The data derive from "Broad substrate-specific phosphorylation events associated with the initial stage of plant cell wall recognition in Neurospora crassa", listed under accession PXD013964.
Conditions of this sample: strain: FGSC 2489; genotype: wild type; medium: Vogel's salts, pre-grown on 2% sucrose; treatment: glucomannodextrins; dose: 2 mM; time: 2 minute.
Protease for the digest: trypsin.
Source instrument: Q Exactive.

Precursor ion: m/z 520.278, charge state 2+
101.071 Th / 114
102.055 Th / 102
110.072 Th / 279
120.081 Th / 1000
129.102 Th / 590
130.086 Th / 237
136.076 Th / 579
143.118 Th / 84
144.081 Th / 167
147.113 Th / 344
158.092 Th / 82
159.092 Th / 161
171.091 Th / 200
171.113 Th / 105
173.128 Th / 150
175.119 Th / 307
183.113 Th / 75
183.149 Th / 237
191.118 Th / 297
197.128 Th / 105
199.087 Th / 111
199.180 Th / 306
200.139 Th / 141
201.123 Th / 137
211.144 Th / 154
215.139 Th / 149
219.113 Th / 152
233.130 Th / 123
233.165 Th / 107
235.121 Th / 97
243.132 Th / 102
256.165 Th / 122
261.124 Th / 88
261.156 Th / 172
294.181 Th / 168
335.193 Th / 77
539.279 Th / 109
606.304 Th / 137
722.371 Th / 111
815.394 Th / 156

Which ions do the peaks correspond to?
[(147.113, "y1 +K"), (294.181, "y2 +F"), (722.371, "y6"), (219.113, "b2 +AF"), (129.102, "y1-H2O"), (130.086, "y1-NH3"), (191.118, "a2"), (102.055, "imm. E"), (120.081, "imm. F")]

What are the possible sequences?
1) AFVGLEEFK 0.99

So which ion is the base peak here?
The peak at m/z 120.081 is imm. F: the immonium ion of phenylalanine.